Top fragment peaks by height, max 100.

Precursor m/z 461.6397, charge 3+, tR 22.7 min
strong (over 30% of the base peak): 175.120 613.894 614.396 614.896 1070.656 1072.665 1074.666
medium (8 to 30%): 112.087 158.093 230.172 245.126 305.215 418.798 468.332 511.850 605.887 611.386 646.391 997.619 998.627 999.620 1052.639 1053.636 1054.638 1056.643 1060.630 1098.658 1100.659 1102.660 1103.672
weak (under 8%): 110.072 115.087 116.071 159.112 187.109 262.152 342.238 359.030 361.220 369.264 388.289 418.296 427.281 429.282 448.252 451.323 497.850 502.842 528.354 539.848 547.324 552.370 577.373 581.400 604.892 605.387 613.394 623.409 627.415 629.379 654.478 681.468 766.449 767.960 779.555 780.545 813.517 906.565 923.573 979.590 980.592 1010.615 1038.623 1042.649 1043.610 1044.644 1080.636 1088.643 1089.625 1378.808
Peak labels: 175.120 = y1; 262.152 = y2; 361.220 = y3; 448.252 = y4; 547.324 = y5; 646.391 = y6; 369.264 = b1^2; 418.798 = b2^2; 468.332 = b3^2; 511.850 = b4^2; 604.892 = b6^2; 158.093 = y1-NH3; 245.126 = y2-NH3; 502.842 = b4-H2O^2; 552.370 = b5-H2O^2; 112.087 = R-NH3 immonium; 305.215 = cleaved tag
Ranked matches: {"[+304.2071]-K[+304.2071]VVSVSR": "99%"}
Modifications: a TMTpro tag on the N-terminus and a TMTpro tag on K1
Monoisotopic mass: 1381.8902 Da
Precursor error: +5.1 ppm
Share of listed intensity explained: 17%
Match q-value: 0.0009
Protein's organism: Mus musculus

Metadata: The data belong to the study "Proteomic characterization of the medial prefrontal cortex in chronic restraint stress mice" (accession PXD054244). Biological source: Mus musculus. Conditions of this sample: material: medial prefrontal cortex. The peptides come from proteins digested with trypsin. The instrument was Orbitrap Fusion Lumos.